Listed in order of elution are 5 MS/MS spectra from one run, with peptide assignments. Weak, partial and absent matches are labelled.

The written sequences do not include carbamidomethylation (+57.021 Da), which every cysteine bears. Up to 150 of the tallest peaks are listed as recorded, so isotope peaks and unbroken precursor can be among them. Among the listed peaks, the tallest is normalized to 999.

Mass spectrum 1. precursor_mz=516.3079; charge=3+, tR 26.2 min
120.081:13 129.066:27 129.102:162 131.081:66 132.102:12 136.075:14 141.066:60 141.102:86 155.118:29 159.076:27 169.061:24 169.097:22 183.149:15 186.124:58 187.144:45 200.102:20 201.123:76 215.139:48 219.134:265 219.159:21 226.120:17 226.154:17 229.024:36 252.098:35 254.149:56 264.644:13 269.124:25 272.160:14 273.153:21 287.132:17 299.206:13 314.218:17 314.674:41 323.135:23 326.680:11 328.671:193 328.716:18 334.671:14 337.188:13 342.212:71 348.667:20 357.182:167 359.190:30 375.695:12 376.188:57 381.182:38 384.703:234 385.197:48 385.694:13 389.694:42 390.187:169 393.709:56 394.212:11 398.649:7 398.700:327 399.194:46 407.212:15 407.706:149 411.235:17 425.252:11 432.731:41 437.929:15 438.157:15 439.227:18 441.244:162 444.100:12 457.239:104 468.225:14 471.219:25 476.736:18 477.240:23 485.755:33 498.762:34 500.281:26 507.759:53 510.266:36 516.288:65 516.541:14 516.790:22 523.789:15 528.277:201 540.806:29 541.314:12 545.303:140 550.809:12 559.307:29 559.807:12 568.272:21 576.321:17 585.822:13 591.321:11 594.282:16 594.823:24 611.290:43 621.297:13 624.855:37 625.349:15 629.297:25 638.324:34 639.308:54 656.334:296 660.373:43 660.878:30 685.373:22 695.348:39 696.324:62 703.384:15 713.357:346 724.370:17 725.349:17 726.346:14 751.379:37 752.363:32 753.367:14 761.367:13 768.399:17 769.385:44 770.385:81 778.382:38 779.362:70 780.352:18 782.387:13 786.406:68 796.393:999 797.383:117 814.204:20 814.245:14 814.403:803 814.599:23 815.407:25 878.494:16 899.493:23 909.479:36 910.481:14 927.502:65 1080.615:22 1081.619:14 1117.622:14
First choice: KVAPAPARPSGPSKAL
Estimated confidence: medium
Peak annotations:
* 132.102 = y1
* 1080.615 = y11
* 540.806 = y11^2
* 576.321 = y12^2
* 624.855 = y13^2
* 660.373 = y14^2
* 299.206 = b3
* 201.123 = y4-17^2
* 141.102 = b3-18^2
* 660.878 = y14^2 M+1
* 1081.619 = y11 M+1

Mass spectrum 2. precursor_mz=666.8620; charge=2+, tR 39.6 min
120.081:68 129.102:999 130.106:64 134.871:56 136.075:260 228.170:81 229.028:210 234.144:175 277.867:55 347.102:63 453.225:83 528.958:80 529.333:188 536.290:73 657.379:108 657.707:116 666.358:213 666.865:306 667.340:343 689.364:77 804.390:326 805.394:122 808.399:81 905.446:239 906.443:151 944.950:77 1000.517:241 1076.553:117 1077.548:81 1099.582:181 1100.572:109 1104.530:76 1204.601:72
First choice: KQSLTMDPVVKS
Estimated confidence: high
Precursor mass error: -1.8 ppm | Explained intensity: 33% | Taxon: Homo sapiens
Peak annotations:
* 234.144 = y2
* 529.333 = y5
* 1076.553 = y10
* 689.364 = b6
* 804.390 = b7
* 1000.517 = b9
* 1099.582 = b10
* 666.865 = precursor^2
* 805.394 = b7 M+1
* 1077.548 = y10 M+1

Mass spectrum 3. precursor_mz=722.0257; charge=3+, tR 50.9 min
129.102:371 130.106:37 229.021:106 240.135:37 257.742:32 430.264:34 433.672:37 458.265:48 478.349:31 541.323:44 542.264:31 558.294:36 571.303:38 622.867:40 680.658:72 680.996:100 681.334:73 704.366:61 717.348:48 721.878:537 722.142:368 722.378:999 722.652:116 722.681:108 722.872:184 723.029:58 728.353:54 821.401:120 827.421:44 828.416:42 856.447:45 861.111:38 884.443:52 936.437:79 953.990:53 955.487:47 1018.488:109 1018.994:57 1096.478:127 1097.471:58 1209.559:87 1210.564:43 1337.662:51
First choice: KEAAQEAVKLCDSYEIRPG
Estimated confidence: fairly high
Precursor mass error: -3.6 ppm | Explained intensity: 18% | Taxon: Homo sapiens
Peak annotations:
* 821.401 = y7
* 936.437 = y8
* 1096.478 = y9
* 1209.559 = y10
* 1337.662 = y11
* 1018.488 = y18^2
* 728.353 = b7
* 827.421 = b8
* 717.348 = y6-17
* 240.135 = b2-18
* 1018.994 = y18^2 M+1
* 1210.564 = y10 M+1

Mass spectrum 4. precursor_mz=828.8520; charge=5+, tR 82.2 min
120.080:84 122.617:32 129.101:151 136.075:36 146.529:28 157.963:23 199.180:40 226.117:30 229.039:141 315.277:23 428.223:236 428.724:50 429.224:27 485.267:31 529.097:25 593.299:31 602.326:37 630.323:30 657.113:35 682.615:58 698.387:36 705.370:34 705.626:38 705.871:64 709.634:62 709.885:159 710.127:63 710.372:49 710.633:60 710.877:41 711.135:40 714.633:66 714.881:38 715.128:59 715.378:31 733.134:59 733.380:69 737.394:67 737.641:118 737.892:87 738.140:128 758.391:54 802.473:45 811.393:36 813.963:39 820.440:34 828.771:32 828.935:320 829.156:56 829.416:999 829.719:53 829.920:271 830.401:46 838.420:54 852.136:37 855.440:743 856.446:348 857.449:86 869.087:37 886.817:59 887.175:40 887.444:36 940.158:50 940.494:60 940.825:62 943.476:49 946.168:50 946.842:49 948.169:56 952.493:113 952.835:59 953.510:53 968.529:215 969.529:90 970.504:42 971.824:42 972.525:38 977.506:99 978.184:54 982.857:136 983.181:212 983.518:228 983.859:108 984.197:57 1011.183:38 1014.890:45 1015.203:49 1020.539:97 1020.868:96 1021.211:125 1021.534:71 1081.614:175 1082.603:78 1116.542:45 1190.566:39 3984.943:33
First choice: KVGQVIRVICILSHPIKNTNDANSCQIIIPQNQVNR
Estimated confidence: fairly high
Precursor mass error: +0.7 ppm | Explained intensity: 33% | Taxon: Homo sapiens
Peak annotations:
* 630.323 = y5
* 758.391 = y6
* 855.440 = y7
* 428.223 = y7^2
* 968.529 = y8
* 1081.614 = y9
* 802.473 = b14^2
* 886.817 = b24^3
* 940.158 = b25^3
* 982.857 = b26^3
* 1020.539 = b27^3
* 838.420 = y7-17
* 733.380 = y12-17^2
* 428.724 = y7^2 M+1
* 429.224 = y7^2 M+2
* 856.446 = y7 M+1
* 857.449 = y7 M+2
* 940.494 = b25^3 M+1
* 940.825 = b25^3 M+2
* 969.529 = y8 M+1
* 1020.868 = b27^3 M+1
* 1021.211 = b27^3 M+2

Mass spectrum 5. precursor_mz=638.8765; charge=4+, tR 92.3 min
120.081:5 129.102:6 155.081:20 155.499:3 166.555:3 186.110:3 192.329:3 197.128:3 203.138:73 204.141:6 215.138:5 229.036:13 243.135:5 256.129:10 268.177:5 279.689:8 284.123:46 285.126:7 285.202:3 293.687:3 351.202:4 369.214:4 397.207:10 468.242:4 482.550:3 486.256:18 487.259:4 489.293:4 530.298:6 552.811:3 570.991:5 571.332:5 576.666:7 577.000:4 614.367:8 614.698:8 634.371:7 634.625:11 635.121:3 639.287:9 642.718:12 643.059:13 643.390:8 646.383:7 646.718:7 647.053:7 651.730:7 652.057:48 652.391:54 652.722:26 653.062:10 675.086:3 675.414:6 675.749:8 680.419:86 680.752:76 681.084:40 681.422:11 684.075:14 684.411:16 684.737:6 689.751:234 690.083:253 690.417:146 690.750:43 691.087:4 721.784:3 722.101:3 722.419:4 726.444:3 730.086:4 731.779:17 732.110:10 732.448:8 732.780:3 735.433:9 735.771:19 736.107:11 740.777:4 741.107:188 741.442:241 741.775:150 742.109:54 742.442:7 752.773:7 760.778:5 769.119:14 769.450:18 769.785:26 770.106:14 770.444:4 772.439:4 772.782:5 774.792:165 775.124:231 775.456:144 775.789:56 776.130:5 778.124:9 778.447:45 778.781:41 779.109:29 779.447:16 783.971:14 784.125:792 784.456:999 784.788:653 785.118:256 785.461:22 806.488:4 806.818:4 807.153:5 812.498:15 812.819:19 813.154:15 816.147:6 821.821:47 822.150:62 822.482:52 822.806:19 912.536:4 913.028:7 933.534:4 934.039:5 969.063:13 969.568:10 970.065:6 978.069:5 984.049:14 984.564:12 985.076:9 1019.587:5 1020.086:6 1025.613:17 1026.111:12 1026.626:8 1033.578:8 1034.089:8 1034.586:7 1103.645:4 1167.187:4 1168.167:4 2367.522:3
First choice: KRSTITSREIQTAVRLLLPGELA
Estimated confidence: fairly high
Precursor mass error: -1.6 ppm | Explained intensity: 75%
Peak annotations:
* 203.138 = y2
* 486.256 = y5
* 933.534 = y17^2
* 285.202 = b2
* 293.687 = b5^2
* 530.298 = b9^2
* 576.666 = b15^3
* 614.367 = b16^3
* 652.057 = b17^3
* 689.751 = b18^3
* 722.101 = b19^3
* 741.107 = b20^3
* 784.125 = b21^3
* 821.821 = b22^3
* 468.242 = y5-18
* 268.177 = b2-17
* 912.536 = b8-18
* 969.063 = b17-17^2
* 1025.613 = b18-17^2
* 1167.187 = b21-17^2
* 634.371 = precursor-18^4
* 634.625 = precursor-17^4
* 155.081 = internal-PG
* 197.128 = internal-TI-18
* 215.138 = internal-TI
* 243.135 = internal-EI
* 284.123 = internal-PGE
* 397.207 = internal-LPGE
* 204.141 = y2 M+1
* 285.126 = internal-PGE M+1
* 487.259 = y5 M+1
* 577.000 = b15^3 M+1
* 614.698 = b16^3 M+1
* 652.391 = b17^3 M+1
* 652.722 = b17^3 M+2
* 653.062 = b17^3 M+3
* 690.083 = b18^3 M+1
* 690.417 = b18^3 M+2
* 690.750 = b18^3 M+3
* 741.442 = b20^3 M+1
* 741.775 = b20^3 M+2
* 742.109 = b20^3 M+3
* 784.456 = b21^3 M+1
* 784.788 = b21^3 M+2
* 785.118 = b21^3 M+3
* 822.150 = b22^3 M+1
* 822.482 = b22^3 M+2
* 934.039 = y17^2 M+1
* 969.568 = b17-17^2 M+1
* 970.065 = b17-17^2 M+2
* 1026.111 = b18-17^2 M+1

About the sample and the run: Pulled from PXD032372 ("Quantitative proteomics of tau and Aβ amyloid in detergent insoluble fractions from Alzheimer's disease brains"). Taxonomy: Homo sapiens. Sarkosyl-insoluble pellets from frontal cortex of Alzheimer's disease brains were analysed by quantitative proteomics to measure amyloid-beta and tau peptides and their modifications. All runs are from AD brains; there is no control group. The proteins were cleaved with Lys-N. Precursors were fragmented using HCD; instrument: Orbitrap Eclipse.